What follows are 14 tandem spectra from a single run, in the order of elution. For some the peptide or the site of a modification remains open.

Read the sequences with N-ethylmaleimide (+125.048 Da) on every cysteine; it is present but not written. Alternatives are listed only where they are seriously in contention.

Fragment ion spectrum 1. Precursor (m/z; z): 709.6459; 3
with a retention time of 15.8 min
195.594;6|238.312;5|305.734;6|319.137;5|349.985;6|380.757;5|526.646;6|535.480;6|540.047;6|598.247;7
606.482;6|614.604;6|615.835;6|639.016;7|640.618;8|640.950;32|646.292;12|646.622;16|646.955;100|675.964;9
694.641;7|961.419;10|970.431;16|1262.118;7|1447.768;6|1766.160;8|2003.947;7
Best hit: no peptide assigned

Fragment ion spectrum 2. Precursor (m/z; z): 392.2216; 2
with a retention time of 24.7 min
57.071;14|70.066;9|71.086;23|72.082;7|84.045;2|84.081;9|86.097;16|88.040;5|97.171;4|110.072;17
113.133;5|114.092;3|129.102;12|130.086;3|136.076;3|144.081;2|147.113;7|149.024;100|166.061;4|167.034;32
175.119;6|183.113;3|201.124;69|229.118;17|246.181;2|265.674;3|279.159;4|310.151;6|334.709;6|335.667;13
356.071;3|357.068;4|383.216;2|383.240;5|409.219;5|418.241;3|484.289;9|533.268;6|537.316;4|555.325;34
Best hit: DLATHVK
Confidence in the match: probable, 95%
Calculated mass: 782.4287 Da; Mass error: -0.0 ppm; Residues the ladder does not order: none
Marked peaks:
57.071;14 ?|70.066;9 ?|71.086;23 ?|72.082;7 V immonium|84.045;2 ?|84.081;9 K-17 immonium|86.097;16 L/I immonium|88.040;5 a1|97.171;4 ?|110.072;17 H immonium
113.133;5 ?|114.092;3 ?|129.102;12 y1-18|130.086;3 y1-17|136.076;3 ?|144.081;2 ?|147.113;7 y1|149.024;100 ?|166.061;4 ?|167.034;32 ?
175.119;6 ?|183.113;3 ?|201.124;69 a2|229.118;17 b2|246.181;2 y2|265.674;3 ?|279.159;4 ?|310.151;6 int ATH|334.709;6 y6^2|335.667;13 ?
356.071;3 ?|357.068;4 ?|383.216;2 precursor-18^2|383.240;5 y3|409.219;5 int ATHV|418.241;3 ?|484.289;9 y4|533.268;6 ?|537.316;4 y5-18|555.325;34 y5

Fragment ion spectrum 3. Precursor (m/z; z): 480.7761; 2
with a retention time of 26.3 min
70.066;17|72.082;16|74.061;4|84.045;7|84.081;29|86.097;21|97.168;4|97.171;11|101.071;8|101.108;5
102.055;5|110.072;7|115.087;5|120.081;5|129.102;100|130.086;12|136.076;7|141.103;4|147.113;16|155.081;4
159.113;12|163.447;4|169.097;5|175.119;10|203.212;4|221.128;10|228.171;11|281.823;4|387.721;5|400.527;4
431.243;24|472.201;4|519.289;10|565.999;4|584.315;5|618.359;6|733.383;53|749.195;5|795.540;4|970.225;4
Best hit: VKDVSASVR
Confidence in the match: probable, 85%
Calculated mass: 959.5400 Da; Mass error: -2.4 ppm; Residues the ladder does not order: S5-V8
Marked peaks:
70.066;17 ?|72.082;16 V immonium|74.061;4 ?|84.045;7 ?|84.081;29 K-17 immonium|86.097;21 ?|97.168;4 ?|97.171;11 ?|101.071;8 ?|101.108;5 K immonium
102.055;5 ?|110.072;7 ?|115.087;5 ?|120.081;5 ?|129.102;100 ?|130.086;12 ?|136.076;7 ?|141.103;4 ?|147.113;16 ?|155.081;4 ?
159.113;12 ?|163.447;4 ?|169.097;5 ?|175.119;10 y1|203.212;4 ?|221.128;10 ?|228.171;11 b2|281.823;4 ?|387.721;5 ?|400.527;4 ?
431.243;24 y8^2|472.201;4 ?|519.289;10 y5|565.999;4 ?|584.315;5 ?|618.359;6 y6|733.383;53 y7|749.195;5 ?|795.540;4 ?|970.225;4 ?

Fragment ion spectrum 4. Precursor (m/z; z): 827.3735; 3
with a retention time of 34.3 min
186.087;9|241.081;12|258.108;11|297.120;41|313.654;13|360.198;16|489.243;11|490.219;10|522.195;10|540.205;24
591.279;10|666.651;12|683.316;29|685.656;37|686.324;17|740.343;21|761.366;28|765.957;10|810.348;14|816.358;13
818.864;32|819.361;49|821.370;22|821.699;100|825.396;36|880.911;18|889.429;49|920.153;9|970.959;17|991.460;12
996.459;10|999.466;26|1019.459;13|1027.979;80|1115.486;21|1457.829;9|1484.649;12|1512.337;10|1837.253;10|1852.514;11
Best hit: unassigned

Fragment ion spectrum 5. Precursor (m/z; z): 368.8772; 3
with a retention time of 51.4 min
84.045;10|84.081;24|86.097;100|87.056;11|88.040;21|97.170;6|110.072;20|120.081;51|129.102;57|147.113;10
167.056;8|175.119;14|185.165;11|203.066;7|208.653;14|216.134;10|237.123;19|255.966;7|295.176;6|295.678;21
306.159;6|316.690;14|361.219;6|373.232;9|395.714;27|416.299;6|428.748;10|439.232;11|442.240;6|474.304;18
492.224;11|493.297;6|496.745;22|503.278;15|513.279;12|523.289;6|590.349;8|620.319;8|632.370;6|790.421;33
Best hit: VSKPQNYLR
Confidence in the match: possible, 55%
Marked peaks:
84.045;10 Q-17 immonium|84.081;24 K-17 immonium|86.097;100 L/I immonium|87.056;11 N immonium|88.040;21 ?|97.170;6 ?|110.072;20 ?|120.081;51 ?|129.102;57 ?|147.113;10 ?
167.056;8 ?|175.119;14 y1|185.165;11 ?|203.066;7 ?|208.653;14 ?|216.134;10 ?|237.123;19 ?|255.966;7 ?|295.176;6 ?|295.678;21 ?
306.159;6 ?|316.690;14 ?|361.219;6 ?|373.232;9 ?|395.714;27 y6^2|416.299;6 ?|428.748;10 ?|439.232;11 ?|442.240;6 ?|474.304;18 ?
492.224;11 ?|493.297;6 ?|496.745;22 ?|503.278;15 y8^2|513.279;12 ?|523.289;6 b5-17|590.349;8 ?|620.319;8 ?|632.370;6 ?|790.421;33 y6

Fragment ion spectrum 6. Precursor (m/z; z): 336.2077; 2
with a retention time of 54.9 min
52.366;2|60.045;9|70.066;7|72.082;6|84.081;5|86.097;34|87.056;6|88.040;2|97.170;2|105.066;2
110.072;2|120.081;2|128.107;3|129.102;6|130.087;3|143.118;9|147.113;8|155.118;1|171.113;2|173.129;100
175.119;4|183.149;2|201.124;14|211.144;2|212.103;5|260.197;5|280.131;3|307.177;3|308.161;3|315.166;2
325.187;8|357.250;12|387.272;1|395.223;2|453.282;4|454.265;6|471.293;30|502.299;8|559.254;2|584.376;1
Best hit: SIGPLGK
Confidence in the match: possible, 40%
Marked peaks:
52.366;2 ?|60.045;9 a1|70.066;7 P immonium|72.082;6 ?|84.081;5 K-17 immonium|86.097;34 L/I immonium|87.056;6 ?|88.040;2 ?|97.170;2 ?|105.066;2 ?
110.072;2 ?|120.081;2 ?|128.107;3 ?|129.102;6 y1-18|130.087;3 y1-17|143.118;9 int IG-28|147.113;8 y1|155.118;1 ?|171.113;2 int IG|173.129;100 a2
175.119;4 ?|183.149;2 int PL-28|201.124;14 b2|211.144;2 int PL|212.103;5 ?|260.197;5 ?|280.131;3 ?|307.177;3 ?|308.161;3 ?|315.166;2 ?
325.187;8 int GPLG|357.250;12 ?|387.272;1 ?|395.223;2 ?|453.282;4 ?|454.265;6 y5-17|471.293;30 y5|502.299;8 ?|559.254;2 ?|584.376;1 y6

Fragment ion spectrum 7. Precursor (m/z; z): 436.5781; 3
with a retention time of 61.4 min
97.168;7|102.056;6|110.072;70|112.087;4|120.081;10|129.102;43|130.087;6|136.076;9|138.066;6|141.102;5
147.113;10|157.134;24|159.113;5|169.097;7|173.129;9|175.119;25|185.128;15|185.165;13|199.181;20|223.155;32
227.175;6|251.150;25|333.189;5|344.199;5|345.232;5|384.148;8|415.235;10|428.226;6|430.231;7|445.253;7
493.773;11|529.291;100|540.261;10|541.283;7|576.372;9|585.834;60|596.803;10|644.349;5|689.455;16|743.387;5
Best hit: HLAGIENERLR
Confidence in the match: probable, 90%
Calculated mass: 1306.7106 Da; Mass error: +1.4 ppm; Residues the ladder does not order: G4-E6, N7-L10
Marked peaks:
97.168;7 ?|102.056;6 E immonium|110.072;70 H immonium|112.087;4 R-17 immonium|120.081;10 ?|129.102;43 ?|130.087;6 ?|136.076;9 ?|138.066;6 ?|141.102;5 ?
147.113;10 ?|157.134;24 int LA-28|159.113;5 ?|169.097;7 ?|173.129;9 ?|175.119;25 y1|185.128;15 int LA|185.165;13 ?|199.181;20 ?|223.155;32 a2
227.175;6 ?|251.150;25 b2|333.189;5 ?|344.199;5 y5^2|345.232;5 ?|384.148;8 ?|415.235;10 ?|428.226;6 ?|430.231;7 ?|445.253;7 ?
493.773;11 y8^2|529.291;100 y9^2|540.261;10 ?|541.283;7 ?|576.372;9 ?|585.834;60 y10^2|596.803;10 ?|644.349;5 ?|689.455;16 ?|743.387;5 ?

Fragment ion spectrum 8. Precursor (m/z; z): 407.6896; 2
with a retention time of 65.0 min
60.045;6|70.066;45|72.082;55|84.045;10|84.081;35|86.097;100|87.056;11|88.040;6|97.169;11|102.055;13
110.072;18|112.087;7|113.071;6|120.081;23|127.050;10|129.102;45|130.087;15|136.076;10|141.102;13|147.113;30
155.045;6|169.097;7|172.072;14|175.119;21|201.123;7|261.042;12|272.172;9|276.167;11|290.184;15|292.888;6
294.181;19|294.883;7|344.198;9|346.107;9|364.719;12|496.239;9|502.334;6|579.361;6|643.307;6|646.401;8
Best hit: GNFSDFK
Confidence in the match: likely, 80%
Marked peaks:
60.045;6 S immonium|70.066;45 ?|72.082;55 ?|84.045;10 ?|84.081;35 K-17 immonium|86.097;100 ?|87.056;11 N immonium|88.040;6 D immonium|97.169;11 ?|102.055;13 ?
110.072;18 ?|112.087;7 ?|113.071;6 ?|120.081;23 F immonium|127.050;10 ?|129.102;45 y1-18|130.087;15 y1-17|136.076;10 ?|141.102;13 ?|147.113;30 y1
155.045;6 b2-17|169.097;7 ?|172.072;14 b2|175.119;21 ?|201.123;7 ?|261.042;12 ?|272.172;9 ?|276.167;11 ?|290.184;15 ?|292.888;6 ?
294.181;19 y2|294.883;7 ?|344.198;9 ?|346.107;9 ?|364.719;12 ?|496.239;9 y4|502.334;6 ?|579.361;6 ?|643.307;6 y5|646.401;8 ?

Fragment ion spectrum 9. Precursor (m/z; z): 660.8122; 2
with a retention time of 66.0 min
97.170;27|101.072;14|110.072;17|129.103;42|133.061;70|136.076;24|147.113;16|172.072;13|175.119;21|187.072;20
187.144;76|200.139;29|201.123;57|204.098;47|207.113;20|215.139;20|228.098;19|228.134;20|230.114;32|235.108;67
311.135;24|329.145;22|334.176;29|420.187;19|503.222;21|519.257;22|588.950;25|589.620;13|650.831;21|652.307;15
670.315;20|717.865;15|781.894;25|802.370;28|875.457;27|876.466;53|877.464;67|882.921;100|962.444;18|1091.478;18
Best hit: none found

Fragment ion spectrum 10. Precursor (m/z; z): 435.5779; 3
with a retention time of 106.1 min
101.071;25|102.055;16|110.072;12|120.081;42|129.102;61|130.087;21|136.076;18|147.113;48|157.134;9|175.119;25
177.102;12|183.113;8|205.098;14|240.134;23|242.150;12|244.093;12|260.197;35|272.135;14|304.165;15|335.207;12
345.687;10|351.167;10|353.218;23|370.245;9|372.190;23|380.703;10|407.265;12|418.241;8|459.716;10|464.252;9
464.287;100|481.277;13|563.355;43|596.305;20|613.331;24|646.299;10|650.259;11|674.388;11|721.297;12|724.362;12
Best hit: EKLQDQVGFLK
Confidence in the match: confident, 99%
Calculated mass: 1303.7136 Da; Mass error: -1.3 ppm; Residues the ladder does not order: E1-Q6
Marked peaks:
101.071;25 Q immonium|102.055;16 a1|110.072;12 ?|120.081;42 F immonium|129.102;61 y1-18|130.087;21 y1-17|136.076;18 ?|147.113;48 y1|157.134;9 ?|175.119;25 ?
177.102;12 int GF-28|183.113;8 ?|205.098;14 int GF|240.134;23 b2-18|242.150;12 int LQ|244.093;12 int QD|260.197;35 y2|272.135;14 ?|304.165;15 int VGF|335.207;12 ?
345.687;10 ?|351.167;10 ?|353.218;23 b3-18|370.245;9 int KLQ|372.190;23 ?|380.703;10 ?|407.265;12 y3|418.241;8 ?|459.716;10 ?|464.252;9 ?
464.287;100 y4|481.277;13 b4-18|563.355;43 y5|596.305;20 b5-18|613.331;24 ?|646.299;10 ?|650.259;11 ?|674.388;11 y6-17|721.297;12 ?|724.362;12 b6-18

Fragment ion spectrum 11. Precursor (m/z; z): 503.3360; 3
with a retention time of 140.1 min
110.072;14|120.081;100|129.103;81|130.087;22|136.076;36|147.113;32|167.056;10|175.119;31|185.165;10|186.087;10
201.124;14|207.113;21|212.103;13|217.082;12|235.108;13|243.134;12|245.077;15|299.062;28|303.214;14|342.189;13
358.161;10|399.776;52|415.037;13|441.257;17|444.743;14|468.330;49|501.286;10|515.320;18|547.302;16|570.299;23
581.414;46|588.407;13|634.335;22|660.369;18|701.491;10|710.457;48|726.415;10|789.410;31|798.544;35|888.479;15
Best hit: RLVVLEPLKVTIK
Confidence in the match: confident, 99%
Calculated mass: 1506.9861 Da; Mass error: +0.0 ppm; Residues the ladder does not order: R1-V4, K9-I12
Marked peaks:
110.072;14 ?|120.081;100 ?|129.103;81 y1-18|130.087;22 y1-17|136.076;36 ?|147.113;32 y1|167.056;10 ?|175.119;31 ?|185.165;10 ?|186.087;10 ?
201.124;14 ?|207.113;21 ?|212.103;13 ?|217.082;12 ?|235.108;13 ?|243.134;12 ?|245.077;15 ?|299.062;28 ?|303.214;14 ?|342.189;13 ?
358.161;10 ?|399.776;52 y7^2|415.037;13 ?|441.257;17 ?|444.743;14 ?|468.330;49 b4|501.286;10 ?|515.320;18 ?|547.302;16 ?|570.299;23 ?
581.414;46 b5|588.407;13 y5|634.335;22 ?|660.369;18 ?|701.491;10 y6|710.457;48 b6|726.415;10 ?|789.410;31 ?|798.544;35 y7|888.479;15 ?

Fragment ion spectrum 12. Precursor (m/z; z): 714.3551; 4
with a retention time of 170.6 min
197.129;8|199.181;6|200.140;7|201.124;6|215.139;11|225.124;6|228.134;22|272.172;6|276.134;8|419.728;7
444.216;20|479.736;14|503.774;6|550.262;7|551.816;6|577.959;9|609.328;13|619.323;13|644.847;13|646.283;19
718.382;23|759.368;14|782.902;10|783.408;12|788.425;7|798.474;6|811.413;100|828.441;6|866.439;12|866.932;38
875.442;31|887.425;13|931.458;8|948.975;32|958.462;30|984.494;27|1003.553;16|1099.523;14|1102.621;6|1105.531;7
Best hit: not identified

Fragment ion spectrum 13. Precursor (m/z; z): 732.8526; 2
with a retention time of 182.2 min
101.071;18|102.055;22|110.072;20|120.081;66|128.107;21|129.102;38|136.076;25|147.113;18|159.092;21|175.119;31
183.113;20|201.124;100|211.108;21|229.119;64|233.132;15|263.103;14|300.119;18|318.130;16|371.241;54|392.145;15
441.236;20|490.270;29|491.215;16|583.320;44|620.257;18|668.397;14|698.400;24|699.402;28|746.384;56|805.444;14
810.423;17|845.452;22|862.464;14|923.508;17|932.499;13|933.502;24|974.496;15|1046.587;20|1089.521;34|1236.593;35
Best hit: no peptide assigned

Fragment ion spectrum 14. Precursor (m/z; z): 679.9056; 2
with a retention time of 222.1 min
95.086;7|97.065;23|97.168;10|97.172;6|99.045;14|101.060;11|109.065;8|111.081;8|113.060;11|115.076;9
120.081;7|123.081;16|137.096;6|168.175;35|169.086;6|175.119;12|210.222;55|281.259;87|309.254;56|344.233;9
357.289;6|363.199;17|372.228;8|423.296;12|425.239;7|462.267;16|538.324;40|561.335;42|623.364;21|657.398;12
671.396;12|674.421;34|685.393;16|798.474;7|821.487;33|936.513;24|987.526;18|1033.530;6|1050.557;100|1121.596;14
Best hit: not identified

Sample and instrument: Material from Drosophila melanogaster was analysed. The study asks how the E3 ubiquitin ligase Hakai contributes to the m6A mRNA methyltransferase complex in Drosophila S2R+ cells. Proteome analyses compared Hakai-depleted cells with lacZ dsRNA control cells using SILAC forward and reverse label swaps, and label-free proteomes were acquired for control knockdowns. Sample conditions: strain: S2R+; material: cells; genotype: control knockdown (lacZ dsRNA). Digestion enzyme: trypsin. Instrument used: Q Exactive Plus. Fragmentation used: HCD.